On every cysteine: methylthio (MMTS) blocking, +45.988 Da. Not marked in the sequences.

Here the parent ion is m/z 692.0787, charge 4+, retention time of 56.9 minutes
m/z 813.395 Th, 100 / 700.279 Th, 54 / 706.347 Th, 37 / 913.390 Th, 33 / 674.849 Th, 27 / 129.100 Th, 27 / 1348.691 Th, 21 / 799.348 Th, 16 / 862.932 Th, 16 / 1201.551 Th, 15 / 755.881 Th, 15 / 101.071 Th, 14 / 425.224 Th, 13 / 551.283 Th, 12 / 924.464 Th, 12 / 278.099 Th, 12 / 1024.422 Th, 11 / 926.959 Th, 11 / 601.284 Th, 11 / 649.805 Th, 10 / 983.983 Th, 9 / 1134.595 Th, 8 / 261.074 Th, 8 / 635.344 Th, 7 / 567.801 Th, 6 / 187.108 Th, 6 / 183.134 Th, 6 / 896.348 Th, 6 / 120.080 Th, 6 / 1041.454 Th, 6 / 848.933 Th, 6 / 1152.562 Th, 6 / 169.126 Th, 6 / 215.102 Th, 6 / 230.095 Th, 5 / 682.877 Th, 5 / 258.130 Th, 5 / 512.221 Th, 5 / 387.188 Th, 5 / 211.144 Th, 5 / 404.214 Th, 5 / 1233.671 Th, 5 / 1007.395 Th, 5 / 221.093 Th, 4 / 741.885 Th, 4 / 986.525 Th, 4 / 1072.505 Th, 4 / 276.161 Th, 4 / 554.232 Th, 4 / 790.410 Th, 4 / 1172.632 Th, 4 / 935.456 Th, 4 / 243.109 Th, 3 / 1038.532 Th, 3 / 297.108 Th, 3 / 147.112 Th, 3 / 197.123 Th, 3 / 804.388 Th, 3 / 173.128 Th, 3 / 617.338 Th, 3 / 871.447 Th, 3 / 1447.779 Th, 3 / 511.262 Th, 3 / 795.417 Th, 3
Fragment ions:
813.395  b14^2
700.279  y5
706.347  b12^2
913.390  y7
799.348  y6
862.932  b15^2
1201.551  b10
755.881  b13^2
101.071  imm(Q)
551.283  y4
278.099  b2
1024.422  y8-NH3
926.959  b16^2
601.284  b10^2
649.805  b11^2
983.983  b17^2
261.074  b2-NH3
187.108  VD-CO internal
120.080  imm(F)
1041.454  y8
215.102  VD internal
512.221  y8-H2O^2
387.188  y3-NH3
211.144  PL internal
404.214  y3
1072.505  b9
935.456  b8
243.109  QN internal
147.112  y1
804.388  b14-H2O^2
Top hit: CKPVNTFVHEPLVDVQNVCFQEK [firm]
Precursor error: +0.4 ppm; Bond coverage: 15 of 22; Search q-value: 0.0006; Source protein: Ribonuclease pancreatic (RNASE1, P07998); Taxon: Homo sapiens; Measured neutral mass: 2764.286 Da; Order not shown by the fragments: C1-K2, P3-V8, Q21-E22

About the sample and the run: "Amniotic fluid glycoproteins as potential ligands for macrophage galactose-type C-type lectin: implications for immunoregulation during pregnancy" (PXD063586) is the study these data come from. Derived from Homo sapiens. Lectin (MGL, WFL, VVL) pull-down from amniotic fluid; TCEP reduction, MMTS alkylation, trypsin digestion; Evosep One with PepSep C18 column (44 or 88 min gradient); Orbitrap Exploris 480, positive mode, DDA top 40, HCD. The digesting enzyme was trypsin. Instrument: Orbitrap Exploris 480.